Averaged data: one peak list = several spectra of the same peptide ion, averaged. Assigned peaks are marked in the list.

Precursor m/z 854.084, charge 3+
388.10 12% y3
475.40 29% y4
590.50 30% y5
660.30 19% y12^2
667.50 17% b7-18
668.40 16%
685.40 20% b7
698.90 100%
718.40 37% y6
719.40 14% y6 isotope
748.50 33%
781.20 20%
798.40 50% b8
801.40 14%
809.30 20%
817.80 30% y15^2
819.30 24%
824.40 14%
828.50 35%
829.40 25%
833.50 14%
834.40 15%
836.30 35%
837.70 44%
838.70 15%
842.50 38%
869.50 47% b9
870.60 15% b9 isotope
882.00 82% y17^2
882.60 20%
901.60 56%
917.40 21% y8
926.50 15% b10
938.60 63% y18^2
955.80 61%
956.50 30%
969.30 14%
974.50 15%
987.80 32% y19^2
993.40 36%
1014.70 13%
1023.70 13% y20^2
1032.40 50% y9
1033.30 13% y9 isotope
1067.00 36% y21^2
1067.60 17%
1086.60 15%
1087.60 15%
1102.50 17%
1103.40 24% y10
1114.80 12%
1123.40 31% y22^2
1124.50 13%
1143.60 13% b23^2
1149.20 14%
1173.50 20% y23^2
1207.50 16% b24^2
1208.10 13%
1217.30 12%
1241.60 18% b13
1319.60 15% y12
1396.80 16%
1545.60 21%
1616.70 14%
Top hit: TNVLSAVLAGDAESEADAQQDSLQK
Confidence: almost certain
Modified residues: none
Calculated mass: 2559.2300 Da
Share of listed intensity explained: 47%
Backbone bonds with an ion: 19 of 24
Protein: AP-1 complex subunit sigma-1 (vas2, Q9P7N2)
Order taken from the database: T1-N2, D11-E13, S14-E15, A18-Q19

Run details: Source organism: Schizosaccharomyces pombe. Fragmentation | CID. Fragment tolerance: 0.5 m/z.